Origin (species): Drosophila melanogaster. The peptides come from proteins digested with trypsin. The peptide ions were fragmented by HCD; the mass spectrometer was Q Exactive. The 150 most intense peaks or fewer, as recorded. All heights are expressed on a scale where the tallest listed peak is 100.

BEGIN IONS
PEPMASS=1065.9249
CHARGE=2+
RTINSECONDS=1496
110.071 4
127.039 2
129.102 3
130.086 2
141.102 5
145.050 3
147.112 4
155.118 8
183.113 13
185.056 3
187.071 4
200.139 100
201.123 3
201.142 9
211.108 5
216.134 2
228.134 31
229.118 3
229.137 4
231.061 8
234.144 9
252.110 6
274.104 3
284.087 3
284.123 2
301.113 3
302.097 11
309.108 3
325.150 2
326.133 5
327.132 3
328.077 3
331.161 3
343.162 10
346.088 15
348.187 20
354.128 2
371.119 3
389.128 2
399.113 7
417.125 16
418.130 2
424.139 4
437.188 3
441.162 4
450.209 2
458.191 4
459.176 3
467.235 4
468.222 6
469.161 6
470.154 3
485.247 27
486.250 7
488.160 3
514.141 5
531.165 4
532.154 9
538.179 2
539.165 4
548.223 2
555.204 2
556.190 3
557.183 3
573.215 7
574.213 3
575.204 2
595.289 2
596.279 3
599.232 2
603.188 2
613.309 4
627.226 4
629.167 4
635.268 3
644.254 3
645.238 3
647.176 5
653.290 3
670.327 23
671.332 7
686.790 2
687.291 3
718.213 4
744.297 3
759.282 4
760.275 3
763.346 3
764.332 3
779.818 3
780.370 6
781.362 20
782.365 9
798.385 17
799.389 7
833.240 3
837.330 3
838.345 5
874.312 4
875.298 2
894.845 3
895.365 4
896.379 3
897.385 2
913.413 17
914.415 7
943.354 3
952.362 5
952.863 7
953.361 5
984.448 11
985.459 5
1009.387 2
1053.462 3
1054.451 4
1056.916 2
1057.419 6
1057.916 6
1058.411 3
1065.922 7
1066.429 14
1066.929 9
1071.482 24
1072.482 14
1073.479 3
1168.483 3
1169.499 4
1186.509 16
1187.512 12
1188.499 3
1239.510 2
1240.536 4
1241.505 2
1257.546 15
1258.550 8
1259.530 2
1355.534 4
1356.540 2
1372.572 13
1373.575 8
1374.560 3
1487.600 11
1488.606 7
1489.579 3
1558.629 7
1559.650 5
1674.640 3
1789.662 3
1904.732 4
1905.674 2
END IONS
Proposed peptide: NIDDDADDADSADQGQHNSK
Estimated confidence: confident
Other possibilities: -
Formula: C81H123N27O41 | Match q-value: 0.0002 | Species: Drosophila melanogaster | Residues whose order the peaks leave open: N1-I2
Fragment matches: [(147.112, "y_1 +K"), (234.144, "y_2 +S"), (348.187, "y_3 +N"), (485.247, "y_4 +H"), (613.309, "y_5 +Q"), (670.327, "y_6 +G"), (798.385, "y_7 +Q"), (913.413, "y_8 +D"), (984.448, "y_9 +A"), (1071.482, "y_10 +S"), (1186.509, "y_11 +D"), (1257.546, "y_12 +A"), (1372.572, "y_13 +D"), (686.790, "y_13++"), (1487.600, "y_14 +D"), (744.297, "y_14++"), (1558.629, "y_15 +A"), (779.818, "y_15++"), (837.330, "y_16++ +D"), (894.845, "y_17++ +D"), (952.362, "y_18++ +D"), (228.134, "b_2 +NI"), (343.162, "b_3 +D"), (458.191, "b_4 +D"), (573.215, "b_5 +D"), (644.254, "b_6 +A"), (759.282, "b_7 +D"), (874.312, "b_8 +D"), (129.102, "y_1-H2O"), (130.086, "y_1-NH3"), (216.134, "y_2-H2O"), (331.161, "y_3-NH3"), (467.235, "y_4-H2O"), (468.222, "y_4-NH3"), (595.289, "y_5-H2O"), (596.279, "y_5-NH3"), (780.370, "y_7-H2O"), (781.362, "y_7-NH3"), (1053.462, "y_10-H2O"), (1054.451, "y_10-NH3"), (1355.534, "y_13-NH3"), (943.354, "y_18-H2O++"), (211.108, "b_2-NH3"), (325.150, "b_3-H2O"), (326.133, "b_3-NH3"), (441.162, "b_4-NH3"), (555.204, "b_5-H2O"), (556.190, "b_5-NH3"), (627.226, "b_6-NH3"), (200.139, "a_2"), (1056.916, "precursor-H2O++"), (1057.419, "precursor-NH3++"), (1065.922, "precursor++"), (187.071, "int DA"), (201.123, "int ID-CO"), (229.118, "int ID"), (231.061, "int DD"), (252.110, "int HN"), (274.104, "int ADS"), (301.113, "int DQG"), (302.097, "int DDA"), (346.088, "int DDD"), (389.128, "int DADS"), (417.125, "int DDDA"), (437.188, "int GQHN"), (459.176, "int IDDD"), (110.071, "H immonium"), (201.142, "a_2 13C"), (229.137, "b_2 13C"), (418.130, "int DDDA 13C"), (486.250, "y_4 13C"), (574.213, "b_5 13C"), (671.332, "y_6 13C"), (687.291, "y_13++ 13C"), (782.365, "y_7-NH3 13C"), (799.389, "y_7 13C"), (914.415, "y_8 13C"), (952.863, "y_18++ 13C"), (953.361, "y_18++ 13C2"), (985.459, "y_9 13C"), (1057.916, "precursor-NH3++ 13C"), (1058.411, "precursor-NH3++ 13C2"), (1066.429, "precursor++ 13C"), (1066.929, "precursor++ 13C2"), (1072.482, "y_10 13C"), (1073.479, "y_10 13C2"), (1187.512, "y_11 13C"), (1258.550, "y_12 13C"), (1356.540, "y_13-NH3 13C"), (1373.575, "y_13 13C"), (1488.606, "y_14 13C")]